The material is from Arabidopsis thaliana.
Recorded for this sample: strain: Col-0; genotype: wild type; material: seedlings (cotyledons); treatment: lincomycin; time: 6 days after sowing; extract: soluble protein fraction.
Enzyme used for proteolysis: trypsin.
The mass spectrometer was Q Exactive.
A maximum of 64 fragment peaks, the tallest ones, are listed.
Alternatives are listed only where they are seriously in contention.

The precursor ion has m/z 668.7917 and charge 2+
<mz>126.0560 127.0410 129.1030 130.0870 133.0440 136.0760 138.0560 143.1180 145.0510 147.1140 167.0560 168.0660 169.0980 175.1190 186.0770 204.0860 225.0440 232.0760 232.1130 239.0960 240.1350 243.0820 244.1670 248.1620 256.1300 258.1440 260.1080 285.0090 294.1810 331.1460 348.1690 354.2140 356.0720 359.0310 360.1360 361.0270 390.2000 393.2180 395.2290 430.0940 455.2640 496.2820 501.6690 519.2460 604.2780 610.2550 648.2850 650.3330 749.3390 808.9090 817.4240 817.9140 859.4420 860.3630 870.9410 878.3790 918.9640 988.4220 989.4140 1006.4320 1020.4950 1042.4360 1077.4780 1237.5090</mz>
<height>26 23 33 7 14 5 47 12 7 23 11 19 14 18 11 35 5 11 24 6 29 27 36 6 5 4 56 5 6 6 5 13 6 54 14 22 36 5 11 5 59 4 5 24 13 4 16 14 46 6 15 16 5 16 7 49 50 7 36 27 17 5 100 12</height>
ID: VC(+57.02)AQETEEGGEK - 99%
Theoretical neutral mass: 1335.5613 Da | Mass error: +5.7 ppm | Explained intensity: 44% | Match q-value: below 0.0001 | Neutral mass: 1335.569 Da | Order not fixed by the main ion series: G9-E11
Ion assignments: 147.1140: y1, 390.2000: y4, 519.2460: y5, 648.2850: y6, 749.3390: y7, 878.3790: y8, 1006.4320: y9, 1077.4780: y10, 1237.5090: y11, 260.1080: b2, 331.1460: b3, 129.1030: y1-H2O, 130.0870: y1-NH3, 258.1440: y2-H2O, 860.3630: y8-H2O, 988.4220: y9-H2O, 989.4140: y9-NH3, 610.2550: y11-H2O(2+), 232.1130: a2, 360.1360: internal C(+57.02)AQ, 133.0440: C(cam) immonium